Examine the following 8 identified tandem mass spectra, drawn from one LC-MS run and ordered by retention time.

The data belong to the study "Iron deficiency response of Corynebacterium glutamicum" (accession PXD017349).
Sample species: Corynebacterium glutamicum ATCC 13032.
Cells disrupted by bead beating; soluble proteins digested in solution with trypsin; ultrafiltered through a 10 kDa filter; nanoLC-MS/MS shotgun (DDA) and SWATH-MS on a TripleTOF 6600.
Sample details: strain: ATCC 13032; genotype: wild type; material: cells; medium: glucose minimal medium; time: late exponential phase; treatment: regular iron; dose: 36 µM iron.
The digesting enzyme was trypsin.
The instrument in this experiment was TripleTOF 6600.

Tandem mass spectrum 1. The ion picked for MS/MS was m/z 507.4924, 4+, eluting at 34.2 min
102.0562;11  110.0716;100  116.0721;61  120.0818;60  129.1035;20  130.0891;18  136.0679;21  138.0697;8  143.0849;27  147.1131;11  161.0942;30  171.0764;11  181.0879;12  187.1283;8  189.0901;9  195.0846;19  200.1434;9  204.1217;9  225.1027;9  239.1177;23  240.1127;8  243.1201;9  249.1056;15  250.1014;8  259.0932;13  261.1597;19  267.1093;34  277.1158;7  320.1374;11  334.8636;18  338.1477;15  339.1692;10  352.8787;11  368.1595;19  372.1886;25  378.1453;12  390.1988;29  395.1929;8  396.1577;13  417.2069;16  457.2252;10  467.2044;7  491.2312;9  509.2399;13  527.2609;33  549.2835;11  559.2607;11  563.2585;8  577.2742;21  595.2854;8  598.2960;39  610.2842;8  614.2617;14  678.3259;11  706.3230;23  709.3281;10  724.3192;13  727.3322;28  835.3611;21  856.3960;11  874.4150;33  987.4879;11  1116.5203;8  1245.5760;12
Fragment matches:
102.0562	imm. E
110.0716	imm. H
120.0818	imm. F
129.1035	y1-H2O
147.1131	y1
161.0942	a2
171.0764	b2-H2O
189.0901	b2
243.1201	y7^3+
259.0932	EE internal
261.1597	y3
267.1093	HE internal
320.1374	EAH-H2O internal
338.1477	EAH internal
368.1595	THE internal
372.1886	y4-H2O
390.1988	y4
509.2399	y5-H2O
527.2609	y5
577.2742	b10^2+
598.2960	y6
706.3230	b12-H2O^2+
709.3281	y7-H2O
727.3322	y7
856.3960	y8-H2O
874.4150	y8
987.4879	y9
1116.5203	y10
1245.5760	y11
Hits:
* STQNLTHEEIFEAHEGGK, probability 0.99

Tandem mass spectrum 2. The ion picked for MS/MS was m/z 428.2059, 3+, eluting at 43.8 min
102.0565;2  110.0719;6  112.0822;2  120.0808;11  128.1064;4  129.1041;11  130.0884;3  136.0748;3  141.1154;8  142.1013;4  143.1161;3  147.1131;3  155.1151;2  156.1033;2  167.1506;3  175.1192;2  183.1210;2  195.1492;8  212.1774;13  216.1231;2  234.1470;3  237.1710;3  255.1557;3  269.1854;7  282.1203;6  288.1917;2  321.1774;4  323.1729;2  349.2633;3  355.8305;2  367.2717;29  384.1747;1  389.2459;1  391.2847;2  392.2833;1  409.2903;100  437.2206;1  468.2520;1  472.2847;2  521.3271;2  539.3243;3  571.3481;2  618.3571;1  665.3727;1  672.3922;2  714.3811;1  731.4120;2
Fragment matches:
102.0565	imm. E
110.0719	imm. H
120.0808	imm. F
129.1041	y1-H2O
130.0884	y1-NH3
147.1131	y1
234.1470	y2
282.1203	b3
321.1774	y3
Hits:
* SGHLSFGEFSSK, probability 0.90

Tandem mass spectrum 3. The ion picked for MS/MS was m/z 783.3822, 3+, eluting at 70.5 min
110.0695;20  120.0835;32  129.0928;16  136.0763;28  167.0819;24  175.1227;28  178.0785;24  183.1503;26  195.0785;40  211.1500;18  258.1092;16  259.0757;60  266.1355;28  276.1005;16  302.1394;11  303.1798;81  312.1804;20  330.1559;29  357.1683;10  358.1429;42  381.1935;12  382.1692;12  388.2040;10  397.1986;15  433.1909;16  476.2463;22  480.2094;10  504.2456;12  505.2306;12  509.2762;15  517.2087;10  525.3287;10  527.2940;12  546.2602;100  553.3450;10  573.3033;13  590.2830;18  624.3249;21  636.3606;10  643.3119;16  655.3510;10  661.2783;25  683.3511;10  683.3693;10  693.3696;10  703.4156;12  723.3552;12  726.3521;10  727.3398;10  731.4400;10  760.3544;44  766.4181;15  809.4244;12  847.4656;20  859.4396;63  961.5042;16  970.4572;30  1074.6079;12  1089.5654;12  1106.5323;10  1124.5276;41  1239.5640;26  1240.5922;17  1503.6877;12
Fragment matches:
110.0695	imm. H
120.0835	imm. F
136.0763	imm. Y
258.1092	ADA internal
259.0757	b2-NH3
276.1005	b2
303.1798	y3
358.1429	b3-NH3
546.2602	y6
590.2830	PLTYD internal
661.2783	y7
727.3398	PLTYDH internal
760.3544	y8
859.4396	y9
970.4572	y10-NH3
1106.5323	y11-H2O
1124.5276	y11
1239.5640	y12
1503.6877	y14
Hits:
* QM[+15.9949]VFLPLTYDHQVVDGADAGR, probability 0.90

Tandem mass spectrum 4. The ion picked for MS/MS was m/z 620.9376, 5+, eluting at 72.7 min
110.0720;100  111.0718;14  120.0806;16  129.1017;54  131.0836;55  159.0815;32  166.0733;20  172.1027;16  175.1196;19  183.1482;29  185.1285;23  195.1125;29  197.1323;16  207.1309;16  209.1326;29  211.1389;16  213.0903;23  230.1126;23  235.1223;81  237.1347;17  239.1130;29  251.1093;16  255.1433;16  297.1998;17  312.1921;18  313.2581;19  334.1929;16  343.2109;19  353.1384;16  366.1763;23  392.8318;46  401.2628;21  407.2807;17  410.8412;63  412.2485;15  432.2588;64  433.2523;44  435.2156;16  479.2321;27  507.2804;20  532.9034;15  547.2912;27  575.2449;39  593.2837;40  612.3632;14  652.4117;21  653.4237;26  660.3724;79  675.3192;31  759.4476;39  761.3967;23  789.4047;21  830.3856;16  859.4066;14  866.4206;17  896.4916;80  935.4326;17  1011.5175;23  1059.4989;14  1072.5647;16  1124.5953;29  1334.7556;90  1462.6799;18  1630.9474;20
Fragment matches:
110.0720	imm. H
131.0836	a2
175.1196	y1
230.1126	b3
366.1763	LDH internal
432.2588	y4
547.2912	y5
660.3724	y6
759.4476	y7
896.4916	y8
1011.5175	y9
1124.5953	y10
1334.7556	y12
1630.9474	y15
Hits:
* SAALPHTAADPVHTTPAKPLLDHVLDSLGR, probability 0.90

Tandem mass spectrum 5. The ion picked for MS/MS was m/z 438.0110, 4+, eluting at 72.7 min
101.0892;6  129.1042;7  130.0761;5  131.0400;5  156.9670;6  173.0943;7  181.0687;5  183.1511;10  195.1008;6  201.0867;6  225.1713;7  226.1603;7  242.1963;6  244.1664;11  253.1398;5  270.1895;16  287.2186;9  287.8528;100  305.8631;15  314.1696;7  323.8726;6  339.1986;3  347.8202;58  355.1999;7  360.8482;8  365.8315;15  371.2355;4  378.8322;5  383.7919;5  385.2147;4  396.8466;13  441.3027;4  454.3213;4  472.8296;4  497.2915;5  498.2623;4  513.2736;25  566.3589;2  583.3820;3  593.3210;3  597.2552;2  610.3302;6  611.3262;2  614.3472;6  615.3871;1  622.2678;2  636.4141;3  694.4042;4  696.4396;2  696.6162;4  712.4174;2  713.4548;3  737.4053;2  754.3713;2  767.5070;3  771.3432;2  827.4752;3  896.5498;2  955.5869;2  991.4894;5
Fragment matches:
242.1963	a2
244.1664	y2
270.1895	b2
355.1999	y3-H2O
513.2736	b4
610.3302	b5
696.4396	y6-NH3
713.4548	y6
955.5869	y8
Hits:
* RLQDPLAELVKIEPK, probability 0.90

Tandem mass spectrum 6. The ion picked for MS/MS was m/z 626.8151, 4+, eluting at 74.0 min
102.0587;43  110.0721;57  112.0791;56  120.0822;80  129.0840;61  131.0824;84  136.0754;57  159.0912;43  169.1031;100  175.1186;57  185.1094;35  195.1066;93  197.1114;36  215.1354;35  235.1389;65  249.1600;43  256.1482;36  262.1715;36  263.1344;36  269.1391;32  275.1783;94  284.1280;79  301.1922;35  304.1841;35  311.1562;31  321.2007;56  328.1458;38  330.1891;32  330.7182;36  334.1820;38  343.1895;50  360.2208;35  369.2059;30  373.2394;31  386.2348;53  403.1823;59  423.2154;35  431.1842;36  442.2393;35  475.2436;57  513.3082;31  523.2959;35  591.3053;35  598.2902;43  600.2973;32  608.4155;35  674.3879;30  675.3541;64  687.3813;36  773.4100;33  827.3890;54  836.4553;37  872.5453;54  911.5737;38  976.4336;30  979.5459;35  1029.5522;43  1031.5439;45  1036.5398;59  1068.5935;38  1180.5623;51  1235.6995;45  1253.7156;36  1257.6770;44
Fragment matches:
110.0721	imm. H
120.0822	imm. F
131.0824	a2
136.0754	imm. Y
175.1186	y1
369.2059	b4
475.2436	y3
687.3813	y5
1029.5522	y8
1257.6770	y10
Hits:
* SALPADFVESTEIDGREVLHYR, probability 0.90

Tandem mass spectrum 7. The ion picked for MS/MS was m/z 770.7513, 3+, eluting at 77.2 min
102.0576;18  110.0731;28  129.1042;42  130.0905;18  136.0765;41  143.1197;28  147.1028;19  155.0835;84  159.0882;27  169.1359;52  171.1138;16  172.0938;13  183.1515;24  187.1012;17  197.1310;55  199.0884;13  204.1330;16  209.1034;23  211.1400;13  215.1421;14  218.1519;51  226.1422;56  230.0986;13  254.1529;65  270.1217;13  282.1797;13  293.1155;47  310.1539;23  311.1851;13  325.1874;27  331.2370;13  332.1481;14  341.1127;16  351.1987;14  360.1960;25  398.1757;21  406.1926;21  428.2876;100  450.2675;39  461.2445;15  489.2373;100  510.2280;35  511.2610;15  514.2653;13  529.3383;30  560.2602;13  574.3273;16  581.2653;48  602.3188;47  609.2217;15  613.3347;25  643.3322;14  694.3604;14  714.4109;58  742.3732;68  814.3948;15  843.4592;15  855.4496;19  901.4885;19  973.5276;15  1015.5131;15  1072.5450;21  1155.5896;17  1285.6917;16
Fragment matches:
129.1042	y1-H2O
136.0765	imm. Y
143.1197	a2
171.1138	b2
218.1519	y2
254.1529	PGV internal
325.1874	b4
331.2370	y3
360.1960	PVY internal
428.2876	y4
489.2373	PVYE internal
529.3383	y5
602.3188	PVYEI internal
613.3347	PGVPVY internal
643.3322	y13^2+
714.4109	y7
843.4592	y8
1285.6917	y13
Hits:
* VAPGVPVYEIITGNGEGQTPIAK, probability 0.90

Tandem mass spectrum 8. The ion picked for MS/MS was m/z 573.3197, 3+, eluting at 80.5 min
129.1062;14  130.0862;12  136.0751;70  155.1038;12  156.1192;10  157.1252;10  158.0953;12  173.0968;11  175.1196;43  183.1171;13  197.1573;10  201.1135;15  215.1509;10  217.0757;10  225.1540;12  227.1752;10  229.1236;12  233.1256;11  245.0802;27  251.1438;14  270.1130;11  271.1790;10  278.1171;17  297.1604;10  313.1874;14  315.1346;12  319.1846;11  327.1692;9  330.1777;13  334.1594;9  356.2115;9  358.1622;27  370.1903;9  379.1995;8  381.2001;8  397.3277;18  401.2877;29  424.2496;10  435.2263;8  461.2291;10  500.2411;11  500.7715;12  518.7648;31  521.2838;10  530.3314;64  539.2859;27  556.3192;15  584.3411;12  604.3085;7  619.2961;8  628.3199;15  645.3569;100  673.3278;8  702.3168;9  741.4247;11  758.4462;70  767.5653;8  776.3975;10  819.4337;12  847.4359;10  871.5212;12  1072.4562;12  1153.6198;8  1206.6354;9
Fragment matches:
136.0751	imm. Y
158.0953	y1-NH3
175.1196	y1
227.1752	LL internal
271.1790	y2-NH3
278.1171	NY internal
358.1622	LDE internal
401.2877	y3
530.3314	y4
539.2859	b5-NH3
556.3192	b5
645.3569	y5
741.4247	y6-NH3
758.4462	y6
776.3975	b7
819.4337	a8
847.4359	b8
871.5212	y7
Hits:
* KLAENYGALLDEIIR, probability 0.99